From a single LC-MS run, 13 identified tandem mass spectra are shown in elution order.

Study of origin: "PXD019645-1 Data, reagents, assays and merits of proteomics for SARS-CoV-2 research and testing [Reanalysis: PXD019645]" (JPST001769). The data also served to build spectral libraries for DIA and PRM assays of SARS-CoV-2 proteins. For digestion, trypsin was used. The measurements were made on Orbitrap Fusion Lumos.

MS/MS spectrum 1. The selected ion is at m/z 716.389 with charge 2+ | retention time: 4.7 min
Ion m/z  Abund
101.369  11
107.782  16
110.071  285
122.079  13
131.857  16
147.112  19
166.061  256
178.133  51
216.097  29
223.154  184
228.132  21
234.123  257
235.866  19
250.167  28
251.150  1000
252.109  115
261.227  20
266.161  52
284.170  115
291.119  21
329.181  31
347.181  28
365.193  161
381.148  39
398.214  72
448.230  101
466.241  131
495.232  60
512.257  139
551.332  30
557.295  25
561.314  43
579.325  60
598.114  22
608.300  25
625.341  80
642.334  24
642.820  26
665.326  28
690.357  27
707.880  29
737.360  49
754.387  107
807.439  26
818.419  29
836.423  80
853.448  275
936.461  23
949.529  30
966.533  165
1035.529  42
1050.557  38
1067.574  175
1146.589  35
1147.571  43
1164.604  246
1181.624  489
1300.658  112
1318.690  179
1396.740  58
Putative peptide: LHNTIVEINNHK, high, 99%
PTMs: none
Explained intensity: 80%
Backbone bonds with an ion: 11 of 11
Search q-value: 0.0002
Order not shown by the fragments: none
Ions assigned:
- 110.07: imm(H)
- 147.11: y1
- 216.10: int NT
- 223.15: a2
- 228.13: int IN
- 251.15: b2
- 252.11: int HN
- 266.16: y2-18
- 284.17: y2
- 329.18: int NTI
- 347.18: b3-18
- 365.19: b3
- 398.21: y3
- 448.23: b4-18
- 466.24: b4
- 495.23: y4-17
- 512.26: y4
- 551.33: a5
- 561.31: b5-18
- 579.33: b5
- 625.34: y5
- 707.88: parent-17^2
- 737.36: y6-17
- 754.39: y6
- 807.44: b7
- 836.42: y7-17
- 853.45: y7
- 966.53: y8
- 1050.56: y9-17
- 1067.57: y9
- 1164.60: y10-17
- 1181.62: y10
- 1300.66: y11-18
- 1318.69: y11

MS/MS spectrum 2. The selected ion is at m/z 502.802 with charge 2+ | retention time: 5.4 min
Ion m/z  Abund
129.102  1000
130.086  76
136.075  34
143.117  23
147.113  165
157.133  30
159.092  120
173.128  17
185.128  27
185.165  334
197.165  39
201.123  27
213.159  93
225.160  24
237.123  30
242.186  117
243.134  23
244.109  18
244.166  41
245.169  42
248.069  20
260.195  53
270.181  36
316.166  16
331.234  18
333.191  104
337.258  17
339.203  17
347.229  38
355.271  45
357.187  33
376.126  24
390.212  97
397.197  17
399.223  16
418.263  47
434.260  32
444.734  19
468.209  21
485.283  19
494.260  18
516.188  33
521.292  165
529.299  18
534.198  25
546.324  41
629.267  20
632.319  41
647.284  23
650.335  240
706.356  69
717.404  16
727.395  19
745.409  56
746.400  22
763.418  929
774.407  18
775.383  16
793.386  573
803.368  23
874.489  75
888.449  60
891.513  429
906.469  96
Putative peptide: LKLESSSLK, high, 99%
PTMs: none
Explained intensity: 60%
Backbone bonds with an ion: 8 of 8
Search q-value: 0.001
Order not shown by the fragments: none
Ions assigned:
- 129.10: y1-18
- 130.09: y1-17
- 147.11: y1
- 173.13: int SL-28
- 201.12: int SL
- 225.16: b2-17
- 242.19: b2
- 243.13: int LE
- 260.20: y2
- 337.26: b3-18
- 347.23: y3
- 355.27: b3
- 434.26: y4
- 521.29: y5
- 632.32: y6-18
- 650.34: y6
- 727.40: b7-18
- 745.41: b7
- 763.42: y7
- 874.49: y8-17
- 891.51: y8

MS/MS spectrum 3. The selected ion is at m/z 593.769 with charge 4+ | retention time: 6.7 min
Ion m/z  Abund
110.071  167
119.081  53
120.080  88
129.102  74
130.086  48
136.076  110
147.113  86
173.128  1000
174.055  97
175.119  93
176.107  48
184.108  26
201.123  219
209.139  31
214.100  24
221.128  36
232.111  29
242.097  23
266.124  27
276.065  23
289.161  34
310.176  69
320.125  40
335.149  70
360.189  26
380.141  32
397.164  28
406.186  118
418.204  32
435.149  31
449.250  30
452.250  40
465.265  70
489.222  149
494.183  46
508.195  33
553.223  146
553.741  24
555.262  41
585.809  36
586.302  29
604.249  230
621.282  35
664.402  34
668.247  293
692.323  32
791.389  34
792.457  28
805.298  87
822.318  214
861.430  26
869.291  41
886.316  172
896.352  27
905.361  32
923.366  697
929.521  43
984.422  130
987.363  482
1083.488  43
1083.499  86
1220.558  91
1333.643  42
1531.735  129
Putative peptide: FTM(ox)DC(cam)VAPTIHVYEHHENR, high, 99%
PTMs: oxidation on M3 and carbamidomethylation on C5
Explained intensity: 17%
Backbone bonds with an ion: 10 of 18
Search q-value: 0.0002
Order not shown by the fragments: F1-A7, P8-T9, Y13-E14
Ions assigned:
- 110.07: imm(H)
- 120.08: imm(F)
- 136.08: imm(Y)
- 175.12: y1
- 221.13: a2
- 289.16: y2
- 418.20: y3
- 555.26: y4
- 692.32: y5
- 984.42: y7
- 1083.50: y8
- 1220.56: y9
- 1333.64: y10
- 1531.74: y12

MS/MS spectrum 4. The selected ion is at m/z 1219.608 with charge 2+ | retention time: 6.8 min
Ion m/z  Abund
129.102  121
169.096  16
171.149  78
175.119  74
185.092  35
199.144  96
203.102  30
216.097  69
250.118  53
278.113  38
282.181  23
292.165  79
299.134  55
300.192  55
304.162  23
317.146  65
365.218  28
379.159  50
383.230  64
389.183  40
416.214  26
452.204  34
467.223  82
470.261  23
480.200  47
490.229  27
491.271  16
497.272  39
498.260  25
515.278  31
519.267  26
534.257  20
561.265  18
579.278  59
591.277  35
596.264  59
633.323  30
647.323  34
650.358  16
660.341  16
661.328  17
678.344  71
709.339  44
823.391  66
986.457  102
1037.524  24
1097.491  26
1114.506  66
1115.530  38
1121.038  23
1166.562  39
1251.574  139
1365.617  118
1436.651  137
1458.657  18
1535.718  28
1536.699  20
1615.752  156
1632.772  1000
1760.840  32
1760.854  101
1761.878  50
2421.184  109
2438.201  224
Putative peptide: VVTTNYKPVANHQYNIEYER, high, 99%
PTMs: none
Explained intensity: 79%
Backbone bonds with an ion: 16 of 19
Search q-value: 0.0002
Order not shown by the fragments: T4-N5, N15-I16
Ions assigned:
- 171.15: a2
- 175.12: y1
- 185.09: int TT-18
- 199.14: b2
- 203.10: int TT
- 216.10: int TN
- 250.12: int NY-28
- 278.11: int NY
- 282.18: b3-18
- 292.17: int YK
- 299.13: int TTN-18
- 300.19: b3
- 304.16: y2
- 317.15: int TTN
- 379.16: int TNY
- 383.23: b4-18
- 416.21: int VTTN
- 467.22: y3
- 497.27: b5-18
- 498.26: b5-17
- 515.28: b5
- 519.27: int PVANH
- 596.26: y4
- 647.32: int PVANHQ
- 660.34: b6-18
- 678.34: b6
- 823.39: y6
- 986.46: y7
- 1097.49: y8-17
- 1114.51: y8
- 1251.57: y9
- 1365.62: y10
- 1436.65: y11
- 1535.72: y12
- 1615.75: y13-17
- 1632.77: y13
- 1760.85: y14
- 2438.20: parent

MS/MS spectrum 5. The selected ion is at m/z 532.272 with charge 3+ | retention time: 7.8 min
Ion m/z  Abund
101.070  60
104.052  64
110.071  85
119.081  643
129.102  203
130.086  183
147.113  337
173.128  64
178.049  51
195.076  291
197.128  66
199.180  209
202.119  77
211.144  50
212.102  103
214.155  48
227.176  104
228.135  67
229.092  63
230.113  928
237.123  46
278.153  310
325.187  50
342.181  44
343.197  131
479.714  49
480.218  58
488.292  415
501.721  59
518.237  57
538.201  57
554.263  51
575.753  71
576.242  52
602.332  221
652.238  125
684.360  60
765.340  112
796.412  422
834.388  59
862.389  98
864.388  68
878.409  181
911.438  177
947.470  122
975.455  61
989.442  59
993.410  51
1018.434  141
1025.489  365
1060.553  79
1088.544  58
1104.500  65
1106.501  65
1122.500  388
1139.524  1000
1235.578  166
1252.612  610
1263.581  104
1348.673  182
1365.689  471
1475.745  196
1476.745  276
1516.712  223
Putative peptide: TQLLNNDGHNPLMK, high, 99%
PTMs: none
Explained intensity: 71%
Backbone bonds with an ion: 10 of 13
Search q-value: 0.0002
Order not shown by the fragments: T1-Q2, G8-H9, P11-L12
Ions assigned:
- 101.07: imm(Q)
- 104.05: imm(M)
- 110.07: imm(H)
- 129.10: y1-18
- 130.09: y1-17
- 147.11: y1
- 199.18: int LL-28
- 202.12: a2
- 211.14: int PL
- 212.10: b2-18
- 227.18: int LL
- 228.14: int LN
- 229.09: int NN
- 230.11: b2
- 278.15: y2
- 325.19: b3-18
- 343.20: b3
- 488.29: y4
- 554.26: b10^2
- 602.33: y5
- 684.36: b6
- 796.41: y7
- 911.44: y8
- 975.46: b9-18
- 1025.49: y9
- 1122.50: y10-17
- 1139.52: y10
- 1235.58: y11-17
- 1252.61: y11
- 1348.67: y12-17
- 1365.69: y12
- 1475.75: y13-18
- 1476.75: y13-18 13C

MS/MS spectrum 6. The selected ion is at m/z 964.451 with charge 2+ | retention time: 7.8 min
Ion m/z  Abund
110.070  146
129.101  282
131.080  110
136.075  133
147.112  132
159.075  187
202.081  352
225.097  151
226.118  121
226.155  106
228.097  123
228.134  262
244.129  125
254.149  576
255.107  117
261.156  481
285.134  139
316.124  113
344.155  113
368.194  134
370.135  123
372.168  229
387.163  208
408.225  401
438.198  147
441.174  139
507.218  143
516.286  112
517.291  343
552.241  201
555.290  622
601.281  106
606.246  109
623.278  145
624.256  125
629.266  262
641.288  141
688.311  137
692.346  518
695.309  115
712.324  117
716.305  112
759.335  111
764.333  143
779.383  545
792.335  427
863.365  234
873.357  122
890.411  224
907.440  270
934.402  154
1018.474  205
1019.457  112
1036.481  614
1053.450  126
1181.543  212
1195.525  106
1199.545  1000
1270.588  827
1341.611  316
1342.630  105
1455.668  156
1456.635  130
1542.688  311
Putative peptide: GTLNSNAAYEQSHFFNK, high, 99%
PTMs: none
Explained intensity: 70%
Backbone bonds with an ion: 14 of 16
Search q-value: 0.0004
Order not shown by the fragments: G1-T2, L3-N4
Ions assigned:
- 110.07: imm(H)
- 129.10: y1-18
- 131.08: a2
- 136.08: imm(Y)
- 147.11: y1
- 159.08: b2
- 202.08: int NS
- 225.10: int SH
- 228.13: int LN
- 244.13: y2-17
- 254.15: b3-18
- 261.16: y2
- 285.13: int HF
- 316.12: int NSN
- 344.16: int SNAA
- 368.19: b4-18
- 372.17: int SHF
- 387.16: int NSNA
- 408.23: y3
- 555.29: y4
- 641.29: b7-17
- 692.35: y5
- 712.32: b8-17
- 779.38: y6
- 890.41: y7-17
- 907.44: y7
- 1018.47: y8-18
- 1019.46: y8-17
- 1036.48: y8
- 1181.54: y9-18
- 1199.55: y9
- 1270.59: y10
- 1341.61: y11
- 1455.67: y12
- 1542.69: y13

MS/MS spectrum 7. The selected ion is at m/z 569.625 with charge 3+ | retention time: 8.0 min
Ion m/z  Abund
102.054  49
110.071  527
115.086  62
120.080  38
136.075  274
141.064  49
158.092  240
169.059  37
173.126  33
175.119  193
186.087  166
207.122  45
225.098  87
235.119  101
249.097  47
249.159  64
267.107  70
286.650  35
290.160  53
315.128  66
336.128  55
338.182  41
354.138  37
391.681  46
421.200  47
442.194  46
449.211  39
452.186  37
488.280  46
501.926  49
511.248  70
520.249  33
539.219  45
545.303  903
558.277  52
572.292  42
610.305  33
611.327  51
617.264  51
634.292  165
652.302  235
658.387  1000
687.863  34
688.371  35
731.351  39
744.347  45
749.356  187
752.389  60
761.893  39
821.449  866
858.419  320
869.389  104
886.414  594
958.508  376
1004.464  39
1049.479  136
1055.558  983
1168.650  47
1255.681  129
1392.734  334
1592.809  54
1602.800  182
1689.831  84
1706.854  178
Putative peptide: NAEHSLPHYLGALER, high, 99%
PTMs: none
Explained intensity: 87%
Backbone bonds with an ion: 12 of 14
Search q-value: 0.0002
Order not shown by the fragments: A12-E14
Ions assigned:
- 102.05: imm(E)
- 110.07: imm(H)
- 136.08: imm(Y)
- 158.09: a2
- 169.06: b2-17
- 175.12: y1
- 186.09: b2
- 207.12: int PH-28
- 225.10: int HS
- 235.12: int PH
- 249.10: int EH-18
- 267.11: int EH
- 315.13: b3
- 336.13: int EHS-18
- 338.18: int HSL
- 354.14: int EHS
- 452.19: b4
- 488.28: y4
- 539.22: b5
- 545.30: y5
- 634.29: b6-18
- 652.30: b6
- 658.39: y6
- 687.86: y12-18^2
- 688.37: y12-18^2 13C
- 731.35: b7-18
- 749.36: b7
- 752.39: y13-18^2
- 821.45: y7
- 858.42: a8
- 869.39: b8-17
- 886.41: b8
- 958.51: y8
- 1049.48: b9
- 1055.56: y9
- 1168.65: y10
- 1255.68: y11
- 1392.73: y12
- 1592.81: y14
- 1706.85: parent

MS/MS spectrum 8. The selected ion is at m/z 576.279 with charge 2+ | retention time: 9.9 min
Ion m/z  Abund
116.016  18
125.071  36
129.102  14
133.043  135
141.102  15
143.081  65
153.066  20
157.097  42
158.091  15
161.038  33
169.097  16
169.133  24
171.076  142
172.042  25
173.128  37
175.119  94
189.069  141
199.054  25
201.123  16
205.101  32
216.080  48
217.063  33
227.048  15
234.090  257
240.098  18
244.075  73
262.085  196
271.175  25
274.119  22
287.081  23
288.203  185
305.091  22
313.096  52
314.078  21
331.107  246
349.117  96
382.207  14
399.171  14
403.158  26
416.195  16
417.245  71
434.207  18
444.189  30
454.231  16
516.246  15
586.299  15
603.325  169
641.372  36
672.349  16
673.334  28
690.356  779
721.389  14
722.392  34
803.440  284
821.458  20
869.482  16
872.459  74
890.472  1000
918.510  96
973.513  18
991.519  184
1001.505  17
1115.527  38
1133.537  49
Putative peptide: C(cam)TSISWELR, high, 99%
PTMs: carbamidomethylation on C1
Explained intensity: 76%
Backbone bonds with an ion: 8 of 8
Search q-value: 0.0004
Order not shown by the fragments: none
Ions assigned:
- 133.04: a1
- 158.09: y1-17
- 173.13: int SI-28
- 175.12: y1
- 201.12: int SI
- 234.09: a2
- 244.08: b2-18
- 262.09: b2
- 271.18: y2-17
- 274.12: int SW
- 288.20: y2
- 331.11: b3-18
- 349.12: b3
- 403.16: int SWE
- 417.25: y3
- 444.19: b4-18
- 516.25: int ISWE
- 586.30: y4-17
- 603.33: y4
- 672.35: y5-18
- 673.33: y5-17
- 690.36: y5
- 803.44: y6
- 872.46: y7-18
- 890.47: y7
- 973.51: y8-18
- 991.52: y8

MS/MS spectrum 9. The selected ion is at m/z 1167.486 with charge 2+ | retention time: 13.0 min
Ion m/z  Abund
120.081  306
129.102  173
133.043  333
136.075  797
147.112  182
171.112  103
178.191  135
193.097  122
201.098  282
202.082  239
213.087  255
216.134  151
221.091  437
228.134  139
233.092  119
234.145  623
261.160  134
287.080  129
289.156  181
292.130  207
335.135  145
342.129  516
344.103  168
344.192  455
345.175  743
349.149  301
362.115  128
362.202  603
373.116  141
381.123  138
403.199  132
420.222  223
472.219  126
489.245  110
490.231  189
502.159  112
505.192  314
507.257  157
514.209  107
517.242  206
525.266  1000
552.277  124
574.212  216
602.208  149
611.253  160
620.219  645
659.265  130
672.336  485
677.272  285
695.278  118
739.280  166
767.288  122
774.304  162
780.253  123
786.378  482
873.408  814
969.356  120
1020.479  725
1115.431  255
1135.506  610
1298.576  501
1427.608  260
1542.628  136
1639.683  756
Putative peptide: YGLGGSC(cam)PDEYDFSNFYQSK, high, 99%
PTMs: carbamidomethylation on C7
Explained intensity: 79%
Backbone bonds with an ion: 14 of 19
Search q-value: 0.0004
Order not shown by the fragments: Y1-G2, L3-C7
Ions assigned:
- 120.08: imm(F)
- 129.10: y1-18
- 133.04: imm(C(cam))
- 136.08: imm(Y)
- 147.11: y1
- 171.11: int GL
- 193.10: a2
- 202.08: int SN
- 213.09: int PD
- 216.13: y2-18
- 221.09: b2
- 228.13: int GLG
- 234.15: y2
- 292.13: int YQ
- 342.13: int PDE
- 344.19: y3-18
- 345.18: y3-17
- 349.15: int FSN
- 362.12: int GGSC(cam)
- 362.20: y3
- 373.12: int C(cam)PD
- 502.16: int C(cam)PDE
- 505.19: int PDEY
- 507.26: y4-18
- 517.24: b6-18
- 525.27: y4
- 620.22: int PDEYD
- 672.34: y5
- 677.27: b7-18
- 695.28: b7
- 767.29: int PDEYDF
- 786.38: y6
- 873.41: y7
- 1020.48: y8
- 1135.51: y9
- 1298.58: y10
- 1427.61: y11
- 1542.63: y12
- 1639.68: y13

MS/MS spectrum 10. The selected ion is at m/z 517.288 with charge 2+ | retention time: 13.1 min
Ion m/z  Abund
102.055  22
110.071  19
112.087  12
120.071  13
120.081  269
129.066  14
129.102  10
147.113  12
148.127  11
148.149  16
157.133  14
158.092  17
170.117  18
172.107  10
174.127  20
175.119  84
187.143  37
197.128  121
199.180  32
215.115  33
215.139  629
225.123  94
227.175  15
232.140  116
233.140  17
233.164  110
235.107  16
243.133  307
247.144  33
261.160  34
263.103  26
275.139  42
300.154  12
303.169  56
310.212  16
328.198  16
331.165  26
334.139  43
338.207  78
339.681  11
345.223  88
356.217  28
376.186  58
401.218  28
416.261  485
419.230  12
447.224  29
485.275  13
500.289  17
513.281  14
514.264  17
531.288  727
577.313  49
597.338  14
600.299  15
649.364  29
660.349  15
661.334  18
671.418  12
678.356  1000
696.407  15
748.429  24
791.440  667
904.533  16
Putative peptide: ELLFDAIGR, high, 99%
PTMs: none
Explained intensity: 88%
Backbone bonds with an ion: 7 of 8
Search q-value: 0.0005
Order not shown by the fragments: E1-L2
Ions assigned:
- 102.06: a1
- 112.09: imm(R-17)
- 120.08: imm(F)
- 158.09: y1-17
- 175.12: y1
- 199.18: int LL-28
- 215.12: y2-17
- 215.14: a2
- 225.12: b2-18
- 227.18: int LL
- 232.14: y2
- 233.16: int LF-28
- 235.11: int FD-28
- 243.13: b2
- 261.16: int LF
- 263.10: int FD
- 300.15: int DAI
- 328.20: y3-17
- 331.17: y6-17^2
- 334.14: int FDA
- 338.21: b3-18
- 339.68: y6^2
- 345.22: y3
- 356.22: b3
- 376.19: int LFD
- 416.26: y4
- 447.22: int LFDA
- 485.28: b4-18
- 513.28: y5-18
- 514.26: y5-17
- 531.29: y5
- 600.30: b5-18
- 660.35: y6-18
- 661.33: y6-17
- 678.36: y6
- 791.44: y7

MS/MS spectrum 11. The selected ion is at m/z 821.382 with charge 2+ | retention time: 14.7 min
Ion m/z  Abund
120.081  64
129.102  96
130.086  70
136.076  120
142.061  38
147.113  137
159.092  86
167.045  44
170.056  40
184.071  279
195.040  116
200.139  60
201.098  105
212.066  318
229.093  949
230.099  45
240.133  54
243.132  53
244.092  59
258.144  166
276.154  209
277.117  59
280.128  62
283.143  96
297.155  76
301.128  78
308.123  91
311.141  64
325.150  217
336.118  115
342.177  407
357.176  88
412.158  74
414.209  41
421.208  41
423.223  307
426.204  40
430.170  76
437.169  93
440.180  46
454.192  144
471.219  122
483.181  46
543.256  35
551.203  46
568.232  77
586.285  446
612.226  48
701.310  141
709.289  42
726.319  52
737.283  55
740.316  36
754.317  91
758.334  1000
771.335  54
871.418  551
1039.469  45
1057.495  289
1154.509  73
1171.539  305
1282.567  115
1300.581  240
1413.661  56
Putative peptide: NNLENWIGDYFEK, high, 99%
PTMs: none
Explained intensity: 85%
Backbone bonds with an ion: 11 of 12
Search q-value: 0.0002
Order not shown by the fragments: none
Ions assigned:
- 120.08: imm(F)
- 129.10: y1-18
- 130.09: y1-17
- 136.08: imm(Y)
- 147.11: y1
- 159.09: imm(W)
- 201.10: a2
- 212.07: b2-17
- 229.09: b2
- 230.10: b2 13C
- 243.13: int LE
- 244.09: int EN
- 258.14: y2-18
- 276.15: y2
- 277.12: int FE
- 283.14: int YF-28
- 301.13: int NW
- 311.14: int YF
- 325.15: b3-17
- 336.12: int GDY
- 342.18: b3
- 357.18: int NLE
- 412.16: int ENW-18
- 414.21: int NWI
- 423.22: y3
- 430.17: int ENW
- 440.18: int YFE
- 454.19: b4-17
- 471.22: b4
- 543.26: int LENW
- 568.23: b5-17
- 586.29: y4
- 701.31: y5
- 740.32: y6-18
- 754.32: b6-17
- 758.33: y6
- 771.34: b6
- 871.42: y7
- 1057.50: y8
- 1154.51: y9-17
- 1171.54: y9
- 1282.57: y10-18
- 1300.58: y10
- 1413.66: y11

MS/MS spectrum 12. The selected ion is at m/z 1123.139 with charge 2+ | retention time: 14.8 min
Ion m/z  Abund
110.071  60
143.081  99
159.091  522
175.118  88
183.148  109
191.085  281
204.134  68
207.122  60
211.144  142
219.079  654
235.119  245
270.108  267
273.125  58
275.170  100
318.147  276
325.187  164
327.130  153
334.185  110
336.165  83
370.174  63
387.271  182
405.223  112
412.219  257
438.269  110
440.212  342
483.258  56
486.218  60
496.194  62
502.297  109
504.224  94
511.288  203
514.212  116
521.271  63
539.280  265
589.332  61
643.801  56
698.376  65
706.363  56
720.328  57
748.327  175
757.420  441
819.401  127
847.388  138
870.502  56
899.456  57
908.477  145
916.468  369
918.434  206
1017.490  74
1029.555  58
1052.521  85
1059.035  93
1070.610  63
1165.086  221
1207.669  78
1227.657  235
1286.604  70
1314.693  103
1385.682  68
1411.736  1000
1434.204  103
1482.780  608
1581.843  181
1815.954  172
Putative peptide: IPLNPYLNLHSLLPASNLAGK, fairly high, 90%
PTMs: none
Explained intensity: 14%
Backbone bonds with an ion: 10 of 20
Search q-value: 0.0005
Order not shown by the fragments: I1-P2, L3-N4, P5-L9, S11-L12, P14-A15, N17-L18, G20-K21
Ions assigned:
- 110.07: imm(H)
- 183.15: a2
- 204.13: y2
- 211.14: b2
- 275.17: y3
- 438.27: b4
- 502.30: y5
- 589.33: y6
- 757.42: y8
- 870.50: y9
- 908.48: b8-17
- 1070.61: y11
- 1207.67: y12

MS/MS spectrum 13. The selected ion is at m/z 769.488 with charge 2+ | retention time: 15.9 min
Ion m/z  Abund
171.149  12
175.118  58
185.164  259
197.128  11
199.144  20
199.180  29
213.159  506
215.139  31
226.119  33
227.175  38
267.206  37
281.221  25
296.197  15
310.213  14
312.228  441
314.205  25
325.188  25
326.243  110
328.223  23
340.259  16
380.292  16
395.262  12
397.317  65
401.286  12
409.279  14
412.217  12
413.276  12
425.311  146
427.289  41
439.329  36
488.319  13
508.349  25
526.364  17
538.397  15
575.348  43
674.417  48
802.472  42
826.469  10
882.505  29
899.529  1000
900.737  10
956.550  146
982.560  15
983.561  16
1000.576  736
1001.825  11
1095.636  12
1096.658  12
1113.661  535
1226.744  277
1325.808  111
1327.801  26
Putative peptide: LVVLITPQVSSLLR, high, 99%
PTMs: none
Explained intensity: 92%
Backbone bonds with an ion: 11 of 13
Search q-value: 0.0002
Order not shown by the fragments: L1-V2
Ions assigned:
- 171.15: int VV-28
- 175.12: y1
- 185.16: a2
- 197.13: int IT-18
- 199.14: int VV
- 199.18: int LI-28
- 213.16: b2
- 215.14: int IT
- 226.12: int PQ
- 227.18: int LI
- 296.20: int SLL-18
- 310.21: int LIT-18
- 312.23: b3
- 314.21: int SLL
- 325.19: int PQV
- 326.24: int VLI
- 328.22: int LIT
- 397.32: a4
- 401.29: y3
- 412.22: int PQVS
- 425.31: b4
- 427.29: int VLIT
- 488.32: y4
- 538.40: b5
- 575.35: y5
- 674.42: y6
- 802.47: y7
- 882.51: y8-17
- 899.53: y8
- 982.56: y9-18
- 983.56: y9-18 13C
- 1000.58: y9
- 1113.66: y10
- 1226.74: y11
- 1325.81: y12